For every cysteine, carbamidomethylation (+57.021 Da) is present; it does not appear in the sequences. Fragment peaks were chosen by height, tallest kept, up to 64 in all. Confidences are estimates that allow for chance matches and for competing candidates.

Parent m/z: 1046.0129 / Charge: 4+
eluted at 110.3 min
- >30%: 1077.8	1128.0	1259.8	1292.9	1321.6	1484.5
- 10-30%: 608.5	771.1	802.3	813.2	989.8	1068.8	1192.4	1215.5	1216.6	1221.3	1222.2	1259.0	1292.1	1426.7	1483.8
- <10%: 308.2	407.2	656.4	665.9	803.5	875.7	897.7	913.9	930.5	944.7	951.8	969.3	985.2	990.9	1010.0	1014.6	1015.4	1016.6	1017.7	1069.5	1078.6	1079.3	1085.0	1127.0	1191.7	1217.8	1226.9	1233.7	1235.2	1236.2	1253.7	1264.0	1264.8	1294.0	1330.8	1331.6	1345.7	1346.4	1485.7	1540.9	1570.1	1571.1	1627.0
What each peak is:
  308.2 y2 +CE
  407.2 y3 +V
  802.3 y7
  930.5 y8 +K
  1017.7 y9 +S
  1215.5 y11 +PT
  608.5 y11(2+)
  1330.8 y12 +D
  665.9 y12(2+)
  1540.9 y14 +PL
  771.1 y14(2+)
  1014.6 y19(2+)
  897.7 b9
  1077.8 b19(2+)
  1191.7 b21(2+) +PM
  1235.2 b22(2+) +S
  1321.6 b24(2+) +GD
  1483.8 b27(2+) +PLD
  989.8 b27(3+)
  1221.3 b34(3+)
  1259.0 b35(3+) +I
  1292.1 b36(3+) +V
  1068.8 b19-H2O(2+)
  1426.7 y13-NH3 or b26(2+)
  803.5 y7 M+1
  1216.6 y11 M+1
  1331.6 y12 M+1
Suggested sequence: LRQATAGQAFPQLVFDHWSPMSGDPLDPTSKPGQIVCE
Est. probability: 90%
Chemical formula: C185H282N50O57S2
Calculated mass: 4180.0146 Da
Mass error: +1.9 ppm
Intensity explained: 47%
Backbone bonds with an ion: 13 of 37
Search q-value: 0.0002
Organism: Schizosaccharomyces pombe
Order taken from the database: L1-A9, F10-S19, P20-M21, G23-D24, P25-L26, P28-T29, P32-Q34, C37-E38

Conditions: Sample from Schizosaccharomyces pombe OY26. Sample conditions: strain: oy26; material: whole cell lysate; extract: in-gel digest with GluC. Proteins were proteolysed with Glu-C. MS instrument: LTQ Orbitrap Elite | fragmentation: CID. Fragment masses are of low resolution, good to about 0.5 m/z.